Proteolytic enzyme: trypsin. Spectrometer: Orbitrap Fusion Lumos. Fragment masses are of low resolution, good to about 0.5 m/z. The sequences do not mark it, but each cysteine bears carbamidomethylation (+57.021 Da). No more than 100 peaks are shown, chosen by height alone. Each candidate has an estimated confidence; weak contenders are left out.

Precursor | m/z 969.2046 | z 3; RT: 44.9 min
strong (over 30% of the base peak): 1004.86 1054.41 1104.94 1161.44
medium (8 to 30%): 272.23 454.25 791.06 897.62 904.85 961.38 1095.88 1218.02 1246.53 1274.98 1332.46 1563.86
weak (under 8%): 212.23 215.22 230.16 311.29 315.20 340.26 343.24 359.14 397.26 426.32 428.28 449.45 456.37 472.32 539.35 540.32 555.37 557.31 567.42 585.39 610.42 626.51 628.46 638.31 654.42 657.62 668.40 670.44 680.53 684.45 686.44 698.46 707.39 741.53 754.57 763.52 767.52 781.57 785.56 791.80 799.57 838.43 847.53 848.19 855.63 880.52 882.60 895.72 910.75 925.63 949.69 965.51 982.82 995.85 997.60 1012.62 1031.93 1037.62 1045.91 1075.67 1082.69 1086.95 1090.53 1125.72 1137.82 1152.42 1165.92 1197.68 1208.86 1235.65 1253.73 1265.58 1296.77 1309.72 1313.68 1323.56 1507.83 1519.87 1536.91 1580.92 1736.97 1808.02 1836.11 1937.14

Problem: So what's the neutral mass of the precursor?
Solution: Applying (m/z − 1.00728) × 3 yields 2904.592 Da.

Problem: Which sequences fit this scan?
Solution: EIDGGLLTVSLNLPAVVTTDLRLNEPR (almost certain, 99%)

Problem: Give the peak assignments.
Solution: y20++ = 1104.94; y18++ = 1004.86; y21++ = 1161.44; y19++ = 1054.41; y16++ = 904.85; y17++ = 961.38; y14++ = 791.06; y7+ = 897.62; y25++ = 1332.46; y22++ = 1218.02; y24++ = 1274.98; y2+ = 272.23; b5-H2O+ = 454.25; y20-H2O++ = 1095.88; y14-NH3+ = 1563.86; y23++ = 1246.53; y14+ = 1580.92; b6+ = 585.39; b5+ = 472.32; b6-H2O+ = 567.42; b8-H2O+ = 781.57; y15++ = 847.53; y10-NH3+ = 1197.68; y11-NH3+ = 1296.77; b4-H2O+ = 397.26; y5+ = 628.46; y6-NH3+ = 767.52; y7++ = 449.45; a2+ = 215.22; b7+ = 698.46; b13-H2O++ = 654.42; b7-H2O+ = 680.53; b8+ = 799.57; b3-H2O+ = 340.26; y5-H2O+ = 610.42; y8+ = 1012.62; y11+ = 1313.68; y16+ = 1808.02

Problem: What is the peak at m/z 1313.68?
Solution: The peak at m/z 1313.68 belongs to y11+, i.e. the last 11 residues (VTTDLRLNEPR), charge 1+.

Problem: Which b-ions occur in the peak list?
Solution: b5, b6, b7 and b8.

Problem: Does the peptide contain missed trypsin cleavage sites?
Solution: 1 (after R22).

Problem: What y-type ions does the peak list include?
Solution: y2, y5, y7, y8, y11, y14, y15, y16, y17, y18, y19, y20, y21, y22, y23, y24 and y25.